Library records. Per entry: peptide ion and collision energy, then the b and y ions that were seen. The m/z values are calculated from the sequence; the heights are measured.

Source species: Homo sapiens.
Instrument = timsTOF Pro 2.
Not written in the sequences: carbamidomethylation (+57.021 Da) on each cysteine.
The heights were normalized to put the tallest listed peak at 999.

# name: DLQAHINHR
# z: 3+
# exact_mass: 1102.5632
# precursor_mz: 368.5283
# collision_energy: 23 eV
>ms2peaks
(312.178 250) <y2>,
(338.686 690) <y5^2>,
(357.177 999) <b3>,
(374.204 714) <y6^2>,
(426.221 535) <y3>,
(494.775 619) <y8^2>,
(539.305 606) <y4>,
(565.273 606) <b5>,
(676.364 547) <y5>,
(747.401 333) <y6>
$$$$

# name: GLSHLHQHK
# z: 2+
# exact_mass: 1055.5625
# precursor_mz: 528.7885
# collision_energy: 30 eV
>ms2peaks
(284.172 999) <y2>,
(395.204 137) <b4>,
(412.230 712) <y3>,
(508.288 150) <b5>,
(549.289 649) <y4>,
(645.347 300) <b6>,
(662.373 300) <y5>,
(773.405 162) <b7>,
(799.432 300) <y6>,
(886.464 475) <y7>
$$$$

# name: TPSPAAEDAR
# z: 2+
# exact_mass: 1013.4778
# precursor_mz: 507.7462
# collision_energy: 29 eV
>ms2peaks
(246.156 456) <y2>,
(286.140 512) <b3>,
(490.226 192) <y4>,
(561.263 583) <y5>,
(632.300 687) <y6>,
(729.353 727) <y7>,
(769.336 96) <b8>,
(816.385 999) <y8>,
(913.437 160) <y9>
$$$$

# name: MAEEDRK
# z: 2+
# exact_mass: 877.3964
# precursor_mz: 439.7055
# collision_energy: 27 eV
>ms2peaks
(303.214 142) <y2>,
(332.127 396) <b3>,
(418.241 343) <y3>,
(461.170 219) <b4>,
(547.283 213) <y4>,
(576.197 219) <b5>,
(676.326 851) <y5>,
(747.363 999) <y6>
$$$$

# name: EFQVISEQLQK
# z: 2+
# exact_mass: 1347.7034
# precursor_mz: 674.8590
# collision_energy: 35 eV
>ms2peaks
(275.171 343) <y2>,
(277.118 172) <b2>,
(388.255 180) <y3>,
(405.177 929) <b3>,
(504.245 351) <b4>,
(516.314 180) <y4>,
(617.329 94) <b5>,
(645.357 414) <y5>,
(732.389 999) <y6>,
(833.404 180) <b7>,
(845.473 710) <y7>,
(944.541 398) <y8>,
(961.463 258) <b8>,
(1072.600 445) <y9>
$$$$

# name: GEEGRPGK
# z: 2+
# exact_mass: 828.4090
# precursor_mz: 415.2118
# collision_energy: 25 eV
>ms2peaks
(301.187 321) <y3>,
(316.114 110) <b3>,
(457.288 308) <y4>,
(514.310 594) <y5>,
(529.237 299) <b5>,
(626.289 255) <b6>,
(643.352 999) <y6>,
(683.311 101) <b7>,
(772.395 48) <y7>
$$$$

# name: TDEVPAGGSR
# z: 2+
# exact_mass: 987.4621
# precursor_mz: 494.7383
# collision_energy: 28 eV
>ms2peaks
(217.082 251) <b2>,
(319.172 207) <y3>,
(346.124 964) <b3>,
(376.194 194) <y4>,
(445.193 273) <b4>,
(447.231 255) <y5>,
(544.284 999) <y6>,
(643.352 286) <y7>,
(772.395 53) <y8>
$$$$

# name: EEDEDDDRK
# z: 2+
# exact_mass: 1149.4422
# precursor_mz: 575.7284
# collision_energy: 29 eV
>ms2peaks
(303.214 500) <y2>,
(374.119 723) <b3>,
(418.241 207) <y3>,
(503.162 431) <b4>,
(533.268 810) <y4>,
(618.189 861) <b5>,
(648.295 999) <y5>,
(777.337 723) <y6>,
(892.364 758) <y7>
$$$$

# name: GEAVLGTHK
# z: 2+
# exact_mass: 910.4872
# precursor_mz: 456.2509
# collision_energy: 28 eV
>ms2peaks
(258.108 351) <b3>,
(284.172 393) <y2>,
(357.177 152) <b4>,
(385.219 172) <y3>,
(442.241 482) <y4>,
(527.282 69) <b6>,
(555.325 999) <y5>,
(654.393 324) <y6>,
(725.430 538) <y7>
$$$$